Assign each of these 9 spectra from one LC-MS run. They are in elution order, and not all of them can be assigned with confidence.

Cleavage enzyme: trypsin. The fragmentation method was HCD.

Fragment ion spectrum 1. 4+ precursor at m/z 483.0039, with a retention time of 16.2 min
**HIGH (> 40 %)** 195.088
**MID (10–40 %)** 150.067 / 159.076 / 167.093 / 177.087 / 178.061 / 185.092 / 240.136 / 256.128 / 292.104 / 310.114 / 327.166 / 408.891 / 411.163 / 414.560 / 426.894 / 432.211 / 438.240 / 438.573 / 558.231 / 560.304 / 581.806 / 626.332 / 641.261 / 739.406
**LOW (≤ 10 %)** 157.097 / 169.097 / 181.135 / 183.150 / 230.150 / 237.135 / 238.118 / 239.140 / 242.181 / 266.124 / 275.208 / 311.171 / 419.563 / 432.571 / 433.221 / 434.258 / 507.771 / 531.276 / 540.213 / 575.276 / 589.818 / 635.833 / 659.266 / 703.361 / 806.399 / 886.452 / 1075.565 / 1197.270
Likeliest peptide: SAPAAAAQVTTEKPSEDKK
P(correct): 90%
Other contenders: none in contention
Termini: one end was not made by the enzyme
Annotation: 275.208 (y2), 703.361 (y6), 531.276 (y9 2+), 581.806 (y10 2+), 159.076 (b2), 256.128 (b3), 327.166 (b4), 238.118 (b3-H2O)

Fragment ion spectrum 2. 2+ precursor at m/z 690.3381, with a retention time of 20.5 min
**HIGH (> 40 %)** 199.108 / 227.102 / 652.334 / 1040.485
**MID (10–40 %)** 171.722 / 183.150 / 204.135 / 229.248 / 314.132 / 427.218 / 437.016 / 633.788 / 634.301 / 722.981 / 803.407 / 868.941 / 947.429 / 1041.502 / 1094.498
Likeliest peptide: LPESATEPSYTGK
P(correct): 85%
Other contenders: none of these - 15%
Termini: one end was not made by the enzyme
Annotation: 204.135 (y2), 652.334 (y6), 1040.485 (y10), 633.788 (y12 2+), 427.218 (b4), 183.150 (a2), 199.108 (internal PE-CO), 227.102 (internal PE), 314.132 (internal PES)

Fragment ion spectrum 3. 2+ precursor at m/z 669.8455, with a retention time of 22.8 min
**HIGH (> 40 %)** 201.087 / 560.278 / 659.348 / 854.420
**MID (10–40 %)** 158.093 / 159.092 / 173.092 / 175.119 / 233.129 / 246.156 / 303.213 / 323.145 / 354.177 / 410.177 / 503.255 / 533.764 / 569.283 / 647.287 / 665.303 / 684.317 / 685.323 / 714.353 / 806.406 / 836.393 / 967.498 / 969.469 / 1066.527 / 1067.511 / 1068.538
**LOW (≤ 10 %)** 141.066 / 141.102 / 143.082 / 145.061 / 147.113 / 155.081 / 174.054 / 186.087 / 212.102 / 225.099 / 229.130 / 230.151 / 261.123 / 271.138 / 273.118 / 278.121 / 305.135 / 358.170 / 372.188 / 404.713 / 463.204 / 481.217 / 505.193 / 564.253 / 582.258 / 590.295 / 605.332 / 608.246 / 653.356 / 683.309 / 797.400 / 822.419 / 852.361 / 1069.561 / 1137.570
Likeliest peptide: AAQTIGICYDKR
P(correct): 99%
Other contenders: none in contention
Annotation: 175.119 (y1), 303.213 (y2), 684.317 (y5), 797.400 (y6), 854.420 (y7), 967.498 (y8), 1068.538 (y9), 143.082 (b2), 271.138 (b3), 372.188 (b4), 158.093 (y1-NH3), 836.393 (y7-H2O), 590.295 (y10-NH3 2+), 354.177 (b4-H2O)

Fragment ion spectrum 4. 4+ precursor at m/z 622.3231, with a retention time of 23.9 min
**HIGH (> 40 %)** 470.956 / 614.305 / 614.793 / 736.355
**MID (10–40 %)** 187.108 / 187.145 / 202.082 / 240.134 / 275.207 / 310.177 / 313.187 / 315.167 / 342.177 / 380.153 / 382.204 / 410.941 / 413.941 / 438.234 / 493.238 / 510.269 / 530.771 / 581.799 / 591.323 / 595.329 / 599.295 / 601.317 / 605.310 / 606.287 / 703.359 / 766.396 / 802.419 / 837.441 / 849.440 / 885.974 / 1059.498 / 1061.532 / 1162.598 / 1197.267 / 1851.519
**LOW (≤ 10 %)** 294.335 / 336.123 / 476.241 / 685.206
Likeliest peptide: SNLSVGSAPAAAAQVTTEKPSEDKK
P(correct): 90%
Other contenders: none in contention
Termini: one end was not made by the enzyme
Annotation: 275.207 (y2), 703.359 (y6), 1061.532 (y9), 1162.598 (y10), 581.799 (y10 2+), 766.396 (y14 2+), 837.441 (y16 2+), 885.974 (y17 2+), 202.082 (b2), 315.167 (b3), 187.108 (y3-NH3 2+)

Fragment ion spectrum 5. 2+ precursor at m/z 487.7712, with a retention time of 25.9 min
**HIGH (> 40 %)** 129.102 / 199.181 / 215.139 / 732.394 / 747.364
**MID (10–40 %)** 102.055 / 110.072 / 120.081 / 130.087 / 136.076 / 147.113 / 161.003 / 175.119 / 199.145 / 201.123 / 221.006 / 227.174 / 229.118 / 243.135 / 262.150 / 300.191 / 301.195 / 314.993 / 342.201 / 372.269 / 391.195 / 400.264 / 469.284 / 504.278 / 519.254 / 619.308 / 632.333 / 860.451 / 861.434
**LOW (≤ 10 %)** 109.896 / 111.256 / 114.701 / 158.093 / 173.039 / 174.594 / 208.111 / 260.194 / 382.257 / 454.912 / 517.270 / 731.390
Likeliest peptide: LLDLQESR via the M+1 peak
P(correct): 90%
Other contenders: ILDQITDR via the M+1 peak - 10%
More than one sequence is compatible with the scan.
Annotation for the leading candidate: 175.119 (y1), 262.150 (y2), 391.195 (y3), 519.254 (y4), 632.333 (y5), 747.364 (y6), 860.451 (y7), 227.174 (b2), 342.201 (b3), 158.093 (y1-NH3), 199.181 (a2), 102.055 (Imm-E)

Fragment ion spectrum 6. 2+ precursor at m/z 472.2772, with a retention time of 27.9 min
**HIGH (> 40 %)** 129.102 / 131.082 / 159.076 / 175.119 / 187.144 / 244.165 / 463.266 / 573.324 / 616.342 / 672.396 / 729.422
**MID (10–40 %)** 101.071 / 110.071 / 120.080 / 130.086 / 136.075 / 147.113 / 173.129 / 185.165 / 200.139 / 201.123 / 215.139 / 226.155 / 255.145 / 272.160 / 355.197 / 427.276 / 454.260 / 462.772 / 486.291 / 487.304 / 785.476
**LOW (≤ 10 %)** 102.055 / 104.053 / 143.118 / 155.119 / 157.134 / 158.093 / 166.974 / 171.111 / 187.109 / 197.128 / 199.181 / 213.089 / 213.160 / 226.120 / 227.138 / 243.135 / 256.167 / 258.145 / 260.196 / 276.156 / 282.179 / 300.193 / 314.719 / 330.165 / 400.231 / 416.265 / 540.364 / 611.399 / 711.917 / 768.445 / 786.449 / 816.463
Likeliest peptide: SALVSLEPK
P(correct): 99%
Other contenders: none in contention
Termini: one end was not made by the enzyme
Annotation: 147.113 (y1), 244.165 (y2), 486.291 (y4), 573.324 (y5), 672.396 (y6), 785.476 (y7), 159.076 (b2), 272.160 (b3), 129.102 (y1-H2O), 130.086 (y1-NH3), 226.155 (y2-H2O), 227.138 (y2-NH3), 355.197 (y3-H2O), 768.445 (y7-NH3), 131.082 (a2), 463.266 (parent-H2O 2+), 282.179 (internal LVS-H2O), 300.193 (internal LVS), 330.165 (internal SLE), 102.055 (Imm-E)

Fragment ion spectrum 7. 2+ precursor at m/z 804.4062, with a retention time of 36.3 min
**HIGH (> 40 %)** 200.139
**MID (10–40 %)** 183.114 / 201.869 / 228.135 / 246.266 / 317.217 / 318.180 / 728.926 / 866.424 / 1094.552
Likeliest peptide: NIDGLDLSTNFVNGK via the M+1 peak
P(correct): 75%
Other contenders: none of these - 25%
Annotation: 318.180 (y3), 866.424 (y8), 1094.552 (y10), 228.135 (b2), 200.139 (a2)

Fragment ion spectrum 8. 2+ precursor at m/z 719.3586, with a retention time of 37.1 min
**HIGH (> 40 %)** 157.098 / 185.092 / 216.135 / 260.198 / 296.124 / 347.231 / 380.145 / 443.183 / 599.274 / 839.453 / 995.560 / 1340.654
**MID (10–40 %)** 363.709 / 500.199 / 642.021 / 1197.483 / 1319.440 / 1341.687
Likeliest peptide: PSEEGVSEYLSKL
P(correct): 99%
Other contenders: none in contention
Annotation: 260.198 (y2), 347.231 (y3), 839.453 (y7), 995.560 (y9), 1340.654 (y12), 185.092 (b2), 443.183 (b4), 500.199 (b5), 599.274 (b6), 296.124 (b3-H2O), 157.098 (a2), 216.135 (internal SK), 380.145 (internal SEY)

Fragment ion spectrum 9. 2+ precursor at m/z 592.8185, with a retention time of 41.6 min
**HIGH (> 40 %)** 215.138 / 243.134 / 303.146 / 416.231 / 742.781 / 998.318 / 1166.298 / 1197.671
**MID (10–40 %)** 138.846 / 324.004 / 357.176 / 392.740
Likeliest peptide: IENIEGIIHF
P(correct): 80%
Other contenders: none of these - 20%
Annotation: 303.146 (y2), 416.231 (y3), 243.134 (b2), 357.176 (b3), 215.138 (a2)